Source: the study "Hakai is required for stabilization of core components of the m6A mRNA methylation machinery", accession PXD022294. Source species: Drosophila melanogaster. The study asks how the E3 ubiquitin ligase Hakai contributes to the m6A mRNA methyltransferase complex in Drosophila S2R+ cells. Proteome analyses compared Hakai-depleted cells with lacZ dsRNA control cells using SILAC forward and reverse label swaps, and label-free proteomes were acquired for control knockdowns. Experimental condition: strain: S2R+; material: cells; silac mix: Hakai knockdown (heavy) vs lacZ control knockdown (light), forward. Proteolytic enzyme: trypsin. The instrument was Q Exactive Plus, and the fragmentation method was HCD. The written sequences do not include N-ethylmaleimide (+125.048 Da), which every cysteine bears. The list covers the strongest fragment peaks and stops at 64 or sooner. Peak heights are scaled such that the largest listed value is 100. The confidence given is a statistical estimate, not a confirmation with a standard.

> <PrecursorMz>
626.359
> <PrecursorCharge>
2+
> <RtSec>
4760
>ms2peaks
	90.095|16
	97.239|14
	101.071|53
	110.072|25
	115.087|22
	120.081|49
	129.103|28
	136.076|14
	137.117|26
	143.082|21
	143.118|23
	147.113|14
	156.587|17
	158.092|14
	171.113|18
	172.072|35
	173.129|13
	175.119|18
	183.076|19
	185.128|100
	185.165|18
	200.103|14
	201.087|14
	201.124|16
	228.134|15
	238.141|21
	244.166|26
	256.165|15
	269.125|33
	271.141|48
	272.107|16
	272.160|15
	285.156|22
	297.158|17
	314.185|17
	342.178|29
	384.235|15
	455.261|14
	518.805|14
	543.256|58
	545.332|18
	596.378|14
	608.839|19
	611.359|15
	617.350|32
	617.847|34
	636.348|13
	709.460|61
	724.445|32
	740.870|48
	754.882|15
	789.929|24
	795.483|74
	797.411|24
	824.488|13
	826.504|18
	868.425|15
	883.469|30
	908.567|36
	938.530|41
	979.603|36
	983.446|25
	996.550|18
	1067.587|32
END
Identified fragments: 185.128 (y1 +R(+10.01)) | 256.165 (y2 +A) | 596.378 (y5 +LNI) | 709.460 (y6 +L) | 824.488 (y7 +D) | 938.530 (y8 +N) | 314.185 (b2 +FR(+10.01)) | 543.256 (b4 +ND) | 883.469 (b7 +LLN) | 996.550 (b8 +I) | 1067.587 (b9 +A) | 297.158 (b2-17) | 617.350 (parent-18^2) | 617.847 (parent-17^2) | 120.081 (immonium F)
Possible identities:
1. FR(+10.01)NDLLNIAR(+10.01) [0.99]
Mods: a heavy SILAC label on R2 and a heavy SILAC label on R10 | Formula: C42[13C]12H90N10[15N]8O15 | Calculated monoisotopic mass: 1250.6998 Da | Matched intensity: 32% | Source protein: T-complex protein 1 subunit beta (CCT2, Q9W392) | Location: 155-164 | Protein's organism: Drosophila melanogaster | Order not fixed by the main ion series: F1-R2, L6-N7